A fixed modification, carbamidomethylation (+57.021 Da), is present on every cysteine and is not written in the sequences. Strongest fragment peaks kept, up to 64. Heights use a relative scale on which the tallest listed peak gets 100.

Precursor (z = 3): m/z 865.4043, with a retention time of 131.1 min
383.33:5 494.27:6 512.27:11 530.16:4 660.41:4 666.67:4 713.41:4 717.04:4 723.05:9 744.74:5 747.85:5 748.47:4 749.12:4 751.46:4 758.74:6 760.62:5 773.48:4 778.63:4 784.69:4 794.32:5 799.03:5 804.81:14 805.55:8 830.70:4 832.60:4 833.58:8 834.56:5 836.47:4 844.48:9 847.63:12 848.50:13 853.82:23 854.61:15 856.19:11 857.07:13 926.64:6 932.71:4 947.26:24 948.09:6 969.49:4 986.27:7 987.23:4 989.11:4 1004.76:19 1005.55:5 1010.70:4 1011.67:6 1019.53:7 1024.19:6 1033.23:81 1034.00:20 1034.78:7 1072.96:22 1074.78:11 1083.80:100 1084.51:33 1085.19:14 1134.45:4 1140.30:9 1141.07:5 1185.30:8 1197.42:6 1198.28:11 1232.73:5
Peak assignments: 833.58 is y7, 747.85 is y12(2+), 804.81 is y13(2+) +N, 947.26 is y16(2+) +GQV, 1004.76 is y17(2+) +D, 1033.23 is y18(2+) +G, 1083.80 is y19(2+) +T, 723.05 is y19(3+), 1140.30 is y20(2+) +I, 530.16 is b5, 1074.78 is y19-H2O(2+), 512.27 is b5-H2O, 969.49 is b10-NH3, 834.56 is y7+i
Putative peptide: EADITGDGQVNYDHFVNILCSAR
Estimated probability: 99%
Calculated monoisotopic mass: 2593.1867 Da; Precursor mass error: +1.7 ppm; Matched intensity: 44%; Bond coverage: 8 of 22; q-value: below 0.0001

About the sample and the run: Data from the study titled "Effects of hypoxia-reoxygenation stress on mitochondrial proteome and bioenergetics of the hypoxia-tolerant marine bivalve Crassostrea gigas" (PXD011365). Organism: Magallana gigas. Peptides were produced with trypsin as the protease. Fragmentation type: CID. Fragments were measured at unit resolution, so match them within 0.5 m/z.